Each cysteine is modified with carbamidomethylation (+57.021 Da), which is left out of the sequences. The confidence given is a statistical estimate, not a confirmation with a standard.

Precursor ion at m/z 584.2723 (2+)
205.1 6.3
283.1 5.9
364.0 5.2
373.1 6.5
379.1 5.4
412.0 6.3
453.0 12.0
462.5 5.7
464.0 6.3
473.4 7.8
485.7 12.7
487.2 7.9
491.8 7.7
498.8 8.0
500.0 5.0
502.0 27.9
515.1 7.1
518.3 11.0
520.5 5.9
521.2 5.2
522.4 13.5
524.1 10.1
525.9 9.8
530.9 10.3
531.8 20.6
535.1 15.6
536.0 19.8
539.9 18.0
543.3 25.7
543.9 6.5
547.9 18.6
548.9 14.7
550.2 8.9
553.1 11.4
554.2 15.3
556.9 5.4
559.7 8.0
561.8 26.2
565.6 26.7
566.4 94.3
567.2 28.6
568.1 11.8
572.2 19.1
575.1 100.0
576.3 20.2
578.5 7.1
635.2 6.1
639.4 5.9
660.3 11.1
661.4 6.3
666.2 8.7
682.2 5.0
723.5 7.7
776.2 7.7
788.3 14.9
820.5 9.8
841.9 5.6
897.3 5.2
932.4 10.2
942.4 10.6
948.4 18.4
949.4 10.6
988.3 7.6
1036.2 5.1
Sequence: KPPGGNDGPGAGGS (99%)
PTMs: none | Bonds covered: 6 of 13 | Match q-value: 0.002
Identified fragments: y7+ = 502.0, p-H2O++ = 575.1, b7+ = 666.2, b8+ = 723.5, y10+ = 788.3, b9+ = 820.5, y12+ = 942.4, b11+ = 948.4, b11+ isotope = 949.4, b12-NH3+ = 988.3

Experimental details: The proteins were cleaved with trypsin. Fragmentation mode: CID. Expect fragment mass errors of up to 0.5 m/z.